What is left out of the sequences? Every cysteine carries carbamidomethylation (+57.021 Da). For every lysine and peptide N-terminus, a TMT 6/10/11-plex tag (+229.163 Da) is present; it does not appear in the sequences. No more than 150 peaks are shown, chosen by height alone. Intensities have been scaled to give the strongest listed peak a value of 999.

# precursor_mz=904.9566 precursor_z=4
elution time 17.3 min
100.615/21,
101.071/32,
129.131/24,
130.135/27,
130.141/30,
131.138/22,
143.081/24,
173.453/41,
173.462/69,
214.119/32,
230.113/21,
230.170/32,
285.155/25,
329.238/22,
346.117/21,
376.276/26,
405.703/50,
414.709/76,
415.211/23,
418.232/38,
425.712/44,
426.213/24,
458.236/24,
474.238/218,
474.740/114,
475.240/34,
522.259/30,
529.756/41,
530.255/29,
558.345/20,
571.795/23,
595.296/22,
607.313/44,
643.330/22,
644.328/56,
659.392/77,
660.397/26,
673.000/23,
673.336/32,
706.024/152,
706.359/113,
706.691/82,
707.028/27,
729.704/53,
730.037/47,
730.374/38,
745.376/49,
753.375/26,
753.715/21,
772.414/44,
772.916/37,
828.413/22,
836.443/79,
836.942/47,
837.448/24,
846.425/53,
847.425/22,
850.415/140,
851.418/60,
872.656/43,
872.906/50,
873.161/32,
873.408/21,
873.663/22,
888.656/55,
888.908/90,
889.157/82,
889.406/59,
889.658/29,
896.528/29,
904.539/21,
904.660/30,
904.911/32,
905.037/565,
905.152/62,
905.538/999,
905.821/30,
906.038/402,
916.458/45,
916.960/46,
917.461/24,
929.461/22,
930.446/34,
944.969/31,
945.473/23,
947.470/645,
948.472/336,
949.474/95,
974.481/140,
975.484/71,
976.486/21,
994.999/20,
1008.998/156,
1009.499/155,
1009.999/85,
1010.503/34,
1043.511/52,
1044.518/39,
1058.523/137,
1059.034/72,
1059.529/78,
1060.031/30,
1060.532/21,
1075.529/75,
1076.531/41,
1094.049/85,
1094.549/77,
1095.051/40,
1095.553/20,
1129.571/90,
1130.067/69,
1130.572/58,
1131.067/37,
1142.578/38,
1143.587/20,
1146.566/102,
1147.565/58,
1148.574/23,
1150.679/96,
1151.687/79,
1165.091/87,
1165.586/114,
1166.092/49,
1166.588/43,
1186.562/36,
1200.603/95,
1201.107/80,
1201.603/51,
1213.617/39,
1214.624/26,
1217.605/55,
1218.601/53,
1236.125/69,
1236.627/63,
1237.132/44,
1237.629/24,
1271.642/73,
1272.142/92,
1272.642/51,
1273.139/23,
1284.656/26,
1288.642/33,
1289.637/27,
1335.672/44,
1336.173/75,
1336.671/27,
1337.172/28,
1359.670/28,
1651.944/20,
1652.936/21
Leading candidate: GMPETTQPDKQCGQVAAAAAAQPPASHGPER
ID confidence: 99%
Precursor mass error: +1.2 ppm
Protein: BAG family molecular chaperone regulator 3 (BAG3, O95817)
Position in protein: 140-170
Measured neutral mass: 3615.797 Da
Fragment matches:
- 947.470: y9
- 948.472: y9 13C
- 474.238: y9^2
- 1008.998: b14^2
- 1009.499: b14^2 13C
- 850.415: y8
- 974.481: b7
- 1058.523: b15^2
- 1165.586: b18^2 13C
- 474.740: y9^2 13C
- 1146.566: y11
- 949.474: y9 13C2
- 1200.603: b19^2
- 1272.142: b21^2 13C
- 1129.571: b17^2
- 1165.091: b18^2
- 1094.049: b16^2
- 1009.999: b14^2 13C2
- 1201.107: b19^2 13C
- 836.443: b11^2
- 1059.529: b15^2 13C2
- 1094.549: b16^2 13C
- 1075.529: y10
- 1336.173: b22^2 13C
- 1271.642: b21^2
- 1059.034: b15^2 13C
- 975.484: b7 13C
- 1130.067: b17^2 13C
- 1236.125: b20^2
- 1236.627: b20^2 13C
- 851.418: y8 13C
- 1130.572: b17^2 13C2
- 1147.565: y11 13C
- 644.328: b4
- 1217.605: y12
- 846.425: b6
- 1218.601: y12 13C
- 1272.642: b21^2 13C2
- 1201.603: b19^2 13C2
- 745.376: b5
- 1166.092: b18^2 13C2
- 836.942: b11^2 13C
- 916.960: b12^2 13C
- 916.458: b12^2
- 772.414: b10^2
- 425.712: y8^2
- 1335.672: b22^2
- 1237.132: b20^2 13C2
- 1166.588: b18^2 13C3
- 529.756: y10-NH3^2
- 1076.531: y10 13C
- 1095.051: b16^2 13C2
- 418.232: b2
- 1131.067: b17^2 13C3
- 772.916: b10^2 13C
- 1186.562: b9
- 475.240: y9^2 13C2
- 930.446: y9-NH3
- 1010.503: b14^2 13C3
- 1288.642: y13
- 101.071: Q immonium
- 230.170: whole tag
- 214.119: int(AAA)
- 944.969: b13^2
- 130.141: reporter ion
- 1060.031: b15^2 13C3
- 530.255: y10-NH3^2 13C
- 1359.670: y14
- 1337.172: b22^2 13C3
- 130.135: reporter ion
- 1336.671: b22^2 13C2
- 1289.637: y13 13C
- 285.155: int(GQV)
- 129.131: reporter ion
- 426.213: y8^2 13C
- 458.236: y4
- 1237.629: b20^2 13C3
- 837.448: b11^2 13C2
- 143.081: int(AA)
- 917.461: b12^2 13C2
- 945.473: b13^2 13C
- 1273.139: b21^2 13C3
- 1148.574: y11 13C2
- 595.296: y5
- 131.138: reporter ion
- 828.413: b6-H2O
- 847.425: b6 13C
- 929.461: y9-H2O
- 346.117: int(QCG)
- 976.486: b7 13C2
- 230.113: int(TQ)
- 1095.553: b16^2 13C3

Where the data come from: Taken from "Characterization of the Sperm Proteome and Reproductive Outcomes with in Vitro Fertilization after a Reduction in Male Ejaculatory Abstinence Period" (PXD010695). Organism: Homo sapiens. Experimental condition: material: sperm from semen; clinical group: normal. Protease used: trypsin. How were the spectra acquired? On Orbitrap Fusion, using HCD.